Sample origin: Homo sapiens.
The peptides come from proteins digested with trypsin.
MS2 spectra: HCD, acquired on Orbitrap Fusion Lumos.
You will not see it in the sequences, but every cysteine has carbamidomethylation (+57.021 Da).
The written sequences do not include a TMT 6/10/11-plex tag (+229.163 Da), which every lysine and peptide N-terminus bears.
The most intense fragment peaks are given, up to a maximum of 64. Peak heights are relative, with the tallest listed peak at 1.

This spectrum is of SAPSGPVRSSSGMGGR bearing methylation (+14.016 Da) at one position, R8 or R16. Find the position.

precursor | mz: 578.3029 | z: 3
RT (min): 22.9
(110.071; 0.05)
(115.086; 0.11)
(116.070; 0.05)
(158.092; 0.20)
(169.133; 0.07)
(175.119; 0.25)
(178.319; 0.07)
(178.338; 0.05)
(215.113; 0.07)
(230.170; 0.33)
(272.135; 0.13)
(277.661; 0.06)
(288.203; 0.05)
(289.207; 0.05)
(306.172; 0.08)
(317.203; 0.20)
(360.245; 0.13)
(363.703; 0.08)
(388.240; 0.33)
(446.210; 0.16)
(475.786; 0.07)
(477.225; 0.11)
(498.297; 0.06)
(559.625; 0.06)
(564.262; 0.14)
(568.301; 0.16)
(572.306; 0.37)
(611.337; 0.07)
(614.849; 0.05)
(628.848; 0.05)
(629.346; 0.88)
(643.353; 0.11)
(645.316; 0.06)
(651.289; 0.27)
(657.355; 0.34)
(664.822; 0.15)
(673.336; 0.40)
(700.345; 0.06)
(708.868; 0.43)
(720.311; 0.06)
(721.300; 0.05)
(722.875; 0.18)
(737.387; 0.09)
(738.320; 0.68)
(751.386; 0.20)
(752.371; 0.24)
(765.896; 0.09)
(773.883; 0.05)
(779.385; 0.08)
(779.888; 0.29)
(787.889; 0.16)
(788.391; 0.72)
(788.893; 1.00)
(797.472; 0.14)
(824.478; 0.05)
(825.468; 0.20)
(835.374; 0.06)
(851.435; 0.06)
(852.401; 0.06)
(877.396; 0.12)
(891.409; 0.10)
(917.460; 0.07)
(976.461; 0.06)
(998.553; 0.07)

With the modification at R8, the peptide reads SAPSGPVR[+14.0157]SSSGMGGR. Checked against y_7 at 651.289, b_12²⁺ at 657.355 and y_8 at 738.320: R8 fits, no fit for R16.

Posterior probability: 90%
Peak annotations:
* 629.346 = b_5
* 738.320 = y_8
* 673.336 = y_14²⁺
* 572.306 = parent-H2O³⁺
* 657.355 = b_12²⁺
* 388.240 = b_2
* 230.170 = cleaved tag
* 651.289 = y_7
* 175.119 = y_1
* 158.092 = y_1-NH3
* 825.468 = b_7
* 751.386 = b_14²⁺
* 317.203 = b_1
* 722.875 = b_13²⁺
* 446.210 = y_9-NH3²⁺
* 664.822 = y_14-NH3²⁺
* 564.262 = y_6
* 797.472 = a_7
* 272.135 = y_3-NH3
* 360.245 = a_2
* 477.225 = y_5
* 891.409 = y_9-NH3
* 611.337 = b_5-H2O
* 215.113 = y_2-NH3
* 720.311 = y_8-H2O
* 498.297 = b_8²⁺
* 700.345 = y_15-NH3²⁺
* 289.207 = a_1
* 721.300 = y_8-NH3
* 628.848 = b_11²⁺